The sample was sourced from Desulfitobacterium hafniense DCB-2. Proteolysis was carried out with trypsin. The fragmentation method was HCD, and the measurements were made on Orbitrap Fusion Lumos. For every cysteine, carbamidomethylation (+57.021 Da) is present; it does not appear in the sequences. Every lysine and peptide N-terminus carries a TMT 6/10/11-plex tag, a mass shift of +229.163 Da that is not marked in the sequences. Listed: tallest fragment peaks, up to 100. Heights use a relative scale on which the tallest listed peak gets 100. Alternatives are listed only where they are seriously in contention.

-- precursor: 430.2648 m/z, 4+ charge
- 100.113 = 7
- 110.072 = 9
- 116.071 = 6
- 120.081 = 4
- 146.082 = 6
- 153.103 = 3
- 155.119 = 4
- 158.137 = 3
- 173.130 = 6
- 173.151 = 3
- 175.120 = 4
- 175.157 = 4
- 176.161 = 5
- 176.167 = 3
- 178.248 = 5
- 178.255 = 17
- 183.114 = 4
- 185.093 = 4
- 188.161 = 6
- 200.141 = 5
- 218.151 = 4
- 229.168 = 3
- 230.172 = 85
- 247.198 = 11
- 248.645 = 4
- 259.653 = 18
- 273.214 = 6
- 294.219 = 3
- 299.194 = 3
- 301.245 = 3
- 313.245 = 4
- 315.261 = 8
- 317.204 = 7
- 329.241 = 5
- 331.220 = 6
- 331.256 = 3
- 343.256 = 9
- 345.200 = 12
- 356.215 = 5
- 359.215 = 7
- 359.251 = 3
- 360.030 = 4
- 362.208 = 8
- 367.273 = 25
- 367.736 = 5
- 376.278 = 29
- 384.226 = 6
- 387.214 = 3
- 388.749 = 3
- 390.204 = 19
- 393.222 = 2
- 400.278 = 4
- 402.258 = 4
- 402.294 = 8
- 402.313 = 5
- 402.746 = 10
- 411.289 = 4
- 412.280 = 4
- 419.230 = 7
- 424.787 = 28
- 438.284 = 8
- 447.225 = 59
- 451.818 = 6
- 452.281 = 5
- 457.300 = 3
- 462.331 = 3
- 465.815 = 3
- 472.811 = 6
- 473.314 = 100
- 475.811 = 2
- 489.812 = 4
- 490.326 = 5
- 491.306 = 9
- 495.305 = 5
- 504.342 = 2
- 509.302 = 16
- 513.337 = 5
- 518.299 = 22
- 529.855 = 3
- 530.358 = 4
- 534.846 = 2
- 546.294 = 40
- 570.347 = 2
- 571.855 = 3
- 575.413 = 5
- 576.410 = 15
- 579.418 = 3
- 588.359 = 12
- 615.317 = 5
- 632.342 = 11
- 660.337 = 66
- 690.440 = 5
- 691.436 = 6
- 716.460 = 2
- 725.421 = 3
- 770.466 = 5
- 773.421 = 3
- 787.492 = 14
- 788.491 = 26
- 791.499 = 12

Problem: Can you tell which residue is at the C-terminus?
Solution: It is lysine (K).

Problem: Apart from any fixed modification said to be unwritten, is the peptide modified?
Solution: No modification to report.

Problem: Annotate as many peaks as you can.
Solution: tag ion = 230.172; y1-NH3 = 359.251; a1 = 362.208; y2++ = 367.273; y1 = 376.278; internal GVNL = 384.226; b1 = 390.204; a2 = 419.230; y3++ = 424.787; b2 = 447.225; y4++ = 473.314; a3 = 518.299; y5++ = 529.855; b3 = 546.294; internal PDK = 570.347; a4 = 632.342; b4 = 660.337; b5 = 773.421

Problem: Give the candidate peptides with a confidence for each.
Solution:
#1 CGVNLPDKK (prob. 99%)

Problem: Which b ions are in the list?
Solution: b1, b2, b3, b4 and b5.

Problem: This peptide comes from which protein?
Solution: Large ribosomal subunit protein uL24 (rplX, Q250M1), residues 104 to 112.

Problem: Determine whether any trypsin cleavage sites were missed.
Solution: Yes: after K8 (1 in all).